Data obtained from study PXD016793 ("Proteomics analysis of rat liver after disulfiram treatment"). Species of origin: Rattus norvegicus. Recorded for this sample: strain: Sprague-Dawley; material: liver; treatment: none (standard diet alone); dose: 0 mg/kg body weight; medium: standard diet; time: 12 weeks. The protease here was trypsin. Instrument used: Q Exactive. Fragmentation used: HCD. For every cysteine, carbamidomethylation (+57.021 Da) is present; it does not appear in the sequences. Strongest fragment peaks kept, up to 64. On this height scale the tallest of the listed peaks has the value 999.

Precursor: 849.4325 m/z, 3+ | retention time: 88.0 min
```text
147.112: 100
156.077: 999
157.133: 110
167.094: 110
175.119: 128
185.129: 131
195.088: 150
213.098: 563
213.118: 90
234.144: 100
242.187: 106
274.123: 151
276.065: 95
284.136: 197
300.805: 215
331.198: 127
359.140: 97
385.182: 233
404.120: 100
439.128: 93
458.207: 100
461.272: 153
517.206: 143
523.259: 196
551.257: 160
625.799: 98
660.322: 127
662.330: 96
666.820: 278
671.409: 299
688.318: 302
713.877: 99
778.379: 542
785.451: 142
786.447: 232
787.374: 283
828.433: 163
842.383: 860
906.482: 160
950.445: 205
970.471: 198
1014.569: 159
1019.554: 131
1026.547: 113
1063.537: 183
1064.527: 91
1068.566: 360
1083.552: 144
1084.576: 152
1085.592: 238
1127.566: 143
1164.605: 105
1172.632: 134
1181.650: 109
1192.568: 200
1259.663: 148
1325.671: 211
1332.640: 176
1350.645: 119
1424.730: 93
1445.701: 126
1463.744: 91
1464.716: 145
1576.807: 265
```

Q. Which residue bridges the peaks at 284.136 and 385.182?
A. For a gap of 101.046, the match is threonine (T), with residue mass 101.048.

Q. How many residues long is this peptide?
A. Residue count: 23.

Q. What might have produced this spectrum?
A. ALNDHHVYLEGTLLKPNM(ox)VTAGH
Probability: 0.95

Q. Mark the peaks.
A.
156.077: y1
157.133: a2
185.129: b2
195.088: y2-H2O
213.098: y2
242.187: internal-LK
284.136: y3
359.140: internal-PNM(ox)
385.182: y4
458.207: internal-PNM(ox)V
523.259: b9-H2O++
551.257: b5
660.322: a6
666.820: b12-H2O++
688.318: b6
778.379: y8-CH4SO
787.374: b7
842.383: y8
906.482: y9-CH4SO
950.445: b8
970.471: y9
1063.537: b9
1083.552: y10
1192.568: b10
1332.640: b12-H2O
1350.645: b12
1445.701: b13-H2O
1463.744: b13
1576.807: b14

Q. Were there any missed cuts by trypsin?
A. No missed cleavages.

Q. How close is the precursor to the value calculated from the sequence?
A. Theoretical m/z 849.4322; mass error +0.4 ppm.

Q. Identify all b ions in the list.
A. b2, b5, b6, b7, b8, b9, b10, b12, b13 and b14.

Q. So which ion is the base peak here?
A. The identity of the m/z 156.077 peak is y1: the last residue (H), charge 1+.